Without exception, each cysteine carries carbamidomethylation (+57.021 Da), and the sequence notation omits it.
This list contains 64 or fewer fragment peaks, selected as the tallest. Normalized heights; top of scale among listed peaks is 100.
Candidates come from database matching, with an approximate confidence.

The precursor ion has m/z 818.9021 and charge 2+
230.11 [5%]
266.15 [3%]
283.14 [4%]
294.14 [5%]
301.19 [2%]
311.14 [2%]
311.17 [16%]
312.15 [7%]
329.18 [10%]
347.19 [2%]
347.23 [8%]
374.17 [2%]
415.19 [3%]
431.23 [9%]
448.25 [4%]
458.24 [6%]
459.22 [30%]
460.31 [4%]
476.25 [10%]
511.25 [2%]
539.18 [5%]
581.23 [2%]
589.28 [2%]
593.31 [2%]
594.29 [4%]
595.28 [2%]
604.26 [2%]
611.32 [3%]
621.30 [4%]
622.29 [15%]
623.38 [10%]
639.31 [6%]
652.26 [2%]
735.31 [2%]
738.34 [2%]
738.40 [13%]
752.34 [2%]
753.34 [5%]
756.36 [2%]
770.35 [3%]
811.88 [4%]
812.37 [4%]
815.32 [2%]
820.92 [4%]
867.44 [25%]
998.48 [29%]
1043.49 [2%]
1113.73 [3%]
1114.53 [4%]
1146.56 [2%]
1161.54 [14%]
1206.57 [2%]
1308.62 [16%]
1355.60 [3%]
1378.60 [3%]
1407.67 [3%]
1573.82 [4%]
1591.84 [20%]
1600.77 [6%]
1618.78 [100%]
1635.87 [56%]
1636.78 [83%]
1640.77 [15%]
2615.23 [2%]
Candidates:
#1 QTVFYMEDYLTVK - very high
PTMs: none; Formula: C76H113N15O23S; Calculated monoisotopic mass: 1635.7854 Da; Matched intensity: 54%; Bond coverage: 9 of 12; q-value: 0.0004; Protein match: Protein arginine N-methyltransferase 1 (PRMT1, Q99873); Protein positions: 314-326; Species: Homo sapiens; Measured neutral mass: 1635.790 Da; Order taken from the database: Q1-T2, T11-K13
Fragment assignments: [(230.11, "b2"), (301.19, "a3"), (311.17, "b3-H2O"), (312.15, "b3-NH3"), (329.18, "b3"), (347.23, "y3"), (448.25, "a4"), (458.24, "b4-H2O"), (459.22, "b4-NH3"), (460.31, "y4"), (476.25, "b4"), (511.25, "int. TVFY"), (539.18, "int. YMED"), (611.32, "a5"), (621.30, "b5-H2O"), (622.29, "b5-NH3"), (623.38, "y5"), (639.31, "b5"), (738.40, "y6"), (752.34, "b6-H2O"), (770.35, "b6"), (867.44, "y7"), (998.48, "y8"), (1161.54, "y9"), (1308.62, "y10"), (1407.67, "y11"), (1636.78, "p")]

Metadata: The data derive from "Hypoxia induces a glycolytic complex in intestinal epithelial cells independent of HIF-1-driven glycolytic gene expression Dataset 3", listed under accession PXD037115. The sample was sourced from Homo sapiens. Sample conditions: strain: Caco-2; material: cells. The digestion used trypsin. The experiment used Q Exactive as its mass spectrometer. Processing: isotope clusters collapsed and converted to charge 1; other peaks left as measured.